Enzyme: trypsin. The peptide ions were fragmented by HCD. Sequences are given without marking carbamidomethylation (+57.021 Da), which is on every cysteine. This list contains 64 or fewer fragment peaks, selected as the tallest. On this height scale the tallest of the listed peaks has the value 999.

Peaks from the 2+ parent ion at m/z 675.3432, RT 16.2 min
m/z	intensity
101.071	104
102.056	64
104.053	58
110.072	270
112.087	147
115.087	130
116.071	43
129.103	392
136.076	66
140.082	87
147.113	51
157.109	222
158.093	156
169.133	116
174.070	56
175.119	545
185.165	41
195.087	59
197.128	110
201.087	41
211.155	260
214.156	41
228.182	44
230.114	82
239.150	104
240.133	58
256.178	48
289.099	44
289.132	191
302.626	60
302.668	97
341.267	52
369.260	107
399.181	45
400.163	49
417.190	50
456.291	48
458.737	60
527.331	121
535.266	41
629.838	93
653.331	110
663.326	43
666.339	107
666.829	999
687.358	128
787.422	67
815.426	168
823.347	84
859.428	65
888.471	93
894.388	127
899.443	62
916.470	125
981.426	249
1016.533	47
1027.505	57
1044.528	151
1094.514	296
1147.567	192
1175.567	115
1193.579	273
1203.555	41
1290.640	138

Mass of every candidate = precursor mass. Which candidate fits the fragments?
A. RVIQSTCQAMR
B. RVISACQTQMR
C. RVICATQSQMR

Option B, RVISACQTQMR.

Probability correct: 99%
Marked peaks: 175.12 y1, 535.27 y4, 663.33 y5, 823.35 y6, 894.39 y7, 981.43 y8, 1094.51 y9, 1193.58 y10, 256.18 b2, 369.26 b3, 456.29 b4, 527.33 b5, 687.36 b6, 815.43 b7, 916.47 b8, 458.74 b8^2, 1044.53 b9, 1175.57 b10, 157.11 y1-18, 158.09 y1-17, 289.13 y2-17, 417.19 y3-17, 239.15 b2-17, 899.44 b8-17, 1027.51 b9-17, 228.18 a2, 341.27 a3, 787.42 a7, 888.47 a8, 1016.53 a9, 1147.57 a10, 666.34 precursor-18^2, 666.83 precursor-17^2, 230.11 int(QT), 289.10 int(CQ), 101.07 immonium Q, 104.05 immonium M, 112.09 immonium R-17